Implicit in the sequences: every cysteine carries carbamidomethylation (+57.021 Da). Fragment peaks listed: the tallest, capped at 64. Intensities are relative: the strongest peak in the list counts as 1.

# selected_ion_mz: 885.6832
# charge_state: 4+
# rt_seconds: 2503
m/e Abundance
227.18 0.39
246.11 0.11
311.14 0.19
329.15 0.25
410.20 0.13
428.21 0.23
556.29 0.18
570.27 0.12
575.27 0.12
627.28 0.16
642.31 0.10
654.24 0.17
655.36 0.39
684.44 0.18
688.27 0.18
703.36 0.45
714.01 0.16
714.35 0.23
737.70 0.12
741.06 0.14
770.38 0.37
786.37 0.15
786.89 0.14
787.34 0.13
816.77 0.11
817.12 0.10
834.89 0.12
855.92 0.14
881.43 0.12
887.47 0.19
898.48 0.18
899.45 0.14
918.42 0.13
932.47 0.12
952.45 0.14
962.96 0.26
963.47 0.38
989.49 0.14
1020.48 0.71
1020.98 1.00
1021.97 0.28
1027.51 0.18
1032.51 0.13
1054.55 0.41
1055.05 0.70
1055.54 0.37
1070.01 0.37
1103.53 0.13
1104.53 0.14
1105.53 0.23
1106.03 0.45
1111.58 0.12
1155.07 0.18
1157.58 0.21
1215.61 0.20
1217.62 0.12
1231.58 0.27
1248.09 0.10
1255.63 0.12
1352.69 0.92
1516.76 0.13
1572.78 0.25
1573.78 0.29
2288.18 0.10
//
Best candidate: SGTTVELKDN[+0.9840]GQVAVN[+0.9840]GASHGYPVEEKDVYAFR, 90%; else SGTTVELKDNGQ[+0.9840]VAVN[+0.9840]GASHGYPVEEKDVYAFR, 5%
Calculated monoisotopic mass: 3538.6852 Da; Precursor mass error: +5.2 ppm; Share of listed intensity explained: 55%; Cleavages seen: 16 of 32; Protein: Apolipophorin isoform X1 (LOC113521068, A0A6J1X726); Measured neutral mass: 3538.704 Da
Peaks accounted for (top candidate): b3 = 246.11, b4-H2O = 329.15, b5-H2O = 428.21, y4 = 556.29, y9-NH3(2+) = 570.27, b6 = 575.27, y17(3+) = 642.31, y5 = 655.36, y6 = 770.38, y13(2+) = 786.89, precursor-NH3(4+) = 881.43, y7 = 898.48, y17(2+) = 962.96, y17(2+) 13C = 963.47, y18(2+) = 1020.48, y18(2+) 13C = 1020.98, y8 = 1027.51, y19(2+) = 1070.01, b11 = 1103.53, b11 13C = 1104.53, y20(2+) = 1105.53, y20(2+) 13C = 1106.03, y21(2+) = 1155.07, b12 = 1231.58, b25-H2O(2+) = 1248.09, y10 = 1255.63, y11 = 1352.69, y13 = 1572.78, y13 13C = 1573.78

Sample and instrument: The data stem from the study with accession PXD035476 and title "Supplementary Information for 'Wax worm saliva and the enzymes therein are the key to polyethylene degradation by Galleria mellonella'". Organism: Galleria mellonella. Enzymatic digestion was performed using trypsin. Acquisition was done on Q Exactive HF.